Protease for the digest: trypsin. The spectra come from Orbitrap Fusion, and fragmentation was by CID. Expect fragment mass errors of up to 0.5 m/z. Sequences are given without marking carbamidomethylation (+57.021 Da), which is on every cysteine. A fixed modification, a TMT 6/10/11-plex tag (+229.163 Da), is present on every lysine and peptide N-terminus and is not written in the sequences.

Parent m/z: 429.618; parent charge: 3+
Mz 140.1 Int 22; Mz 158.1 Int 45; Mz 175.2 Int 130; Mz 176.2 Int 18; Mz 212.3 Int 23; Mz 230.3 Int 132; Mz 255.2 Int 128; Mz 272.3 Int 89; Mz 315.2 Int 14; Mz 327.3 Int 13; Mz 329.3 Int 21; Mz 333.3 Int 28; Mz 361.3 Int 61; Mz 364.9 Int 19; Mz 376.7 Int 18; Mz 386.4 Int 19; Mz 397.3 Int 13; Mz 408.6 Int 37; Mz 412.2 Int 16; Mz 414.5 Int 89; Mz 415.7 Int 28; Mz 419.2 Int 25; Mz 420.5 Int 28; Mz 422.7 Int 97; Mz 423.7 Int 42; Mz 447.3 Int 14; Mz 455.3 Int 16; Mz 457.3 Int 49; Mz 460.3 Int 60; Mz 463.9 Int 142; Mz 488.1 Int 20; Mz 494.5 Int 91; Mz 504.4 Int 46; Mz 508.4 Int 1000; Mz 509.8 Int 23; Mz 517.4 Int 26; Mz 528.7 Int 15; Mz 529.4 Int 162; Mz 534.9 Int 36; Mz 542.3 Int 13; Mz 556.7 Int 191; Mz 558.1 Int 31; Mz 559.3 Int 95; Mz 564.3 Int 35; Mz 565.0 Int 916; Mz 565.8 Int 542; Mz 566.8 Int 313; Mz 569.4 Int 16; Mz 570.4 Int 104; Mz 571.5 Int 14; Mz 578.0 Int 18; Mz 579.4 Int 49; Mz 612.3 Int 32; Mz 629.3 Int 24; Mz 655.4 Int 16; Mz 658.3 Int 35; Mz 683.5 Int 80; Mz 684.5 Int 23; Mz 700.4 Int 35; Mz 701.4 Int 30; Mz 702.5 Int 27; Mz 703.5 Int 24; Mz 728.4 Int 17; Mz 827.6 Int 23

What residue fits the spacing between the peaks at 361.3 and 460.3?
The separation is 99.0, consistent with valine (V) at residue mass 99.1.

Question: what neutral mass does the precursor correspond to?
The neutral mass is 1285.832 Da, from (m/z − 1.00728) × 3.

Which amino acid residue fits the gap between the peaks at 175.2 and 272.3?
The residue mass of proline (P) is 97.1, which matches the gap of 97.1.

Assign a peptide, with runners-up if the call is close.
MVVVKPR
Posterior probability: 99%

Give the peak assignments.
175.2 y1, 255.2 y2-NH3, 272.3 y2, 333.3 a1, 361.3 b1, 414.5 y5 2+, 460.3 b2, 463.9 y6 2+, 508.4 b5 2+, 556.7 b6 2+, 559.3 b3, 658.3 b4, 827.6 y5

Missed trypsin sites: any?
The peptide contains none.